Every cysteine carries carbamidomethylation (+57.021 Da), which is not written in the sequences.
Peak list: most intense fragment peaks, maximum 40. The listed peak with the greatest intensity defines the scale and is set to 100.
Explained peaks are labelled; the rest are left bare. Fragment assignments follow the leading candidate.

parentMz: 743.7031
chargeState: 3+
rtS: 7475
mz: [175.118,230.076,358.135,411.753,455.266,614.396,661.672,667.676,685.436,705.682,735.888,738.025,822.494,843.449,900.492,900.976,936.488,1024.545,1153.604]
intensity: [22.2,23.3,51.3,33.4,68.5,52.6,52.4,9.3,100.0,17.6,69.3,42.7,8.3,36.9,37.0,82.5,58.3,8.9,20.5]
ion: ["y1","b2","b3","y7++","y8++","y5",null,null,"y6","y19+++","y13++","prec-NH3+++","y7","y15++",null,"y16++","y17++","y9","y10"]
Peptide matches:
  NDQADSKGFIEDSHANVLLR | 85%
  NDQADSKGFLEDSHANVLLR | 15%
Mass alone cannot separate the I and L versions.
Molecular formula: C94H149N29O34; Theoretical neutral mass: 2228.0822 Da; Error: +2.4 ppm; Cleavages seen: 13 of 19; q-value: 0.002; Protein's organism: Pseudomonas putida; Measured neutral mass: 2228.087 Da; Peptide ends: one end was not made by the enzyme; Order not fixed by the main ion series: S6-K7, G8-I10, N16-L19

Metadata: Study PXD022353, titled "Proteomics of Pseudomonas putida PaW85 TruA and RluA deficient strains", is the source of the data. The sample was taken from Pseudomonas putida KT2440. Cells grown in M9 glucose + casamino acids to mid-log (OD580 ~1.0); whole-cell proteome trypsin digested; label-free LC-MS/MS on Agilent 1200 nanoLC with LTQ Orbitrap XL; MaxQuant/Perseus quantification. Experimental condition: strain: PaW85 (KT2440 isogenic); material: whole cells; genotype: wild type; medium: M9 glucose + casamino acids; time: mid-log phase. The peptides come from proteins digested with trypsin. The peptides were measured on LTQ Orbitrap XL.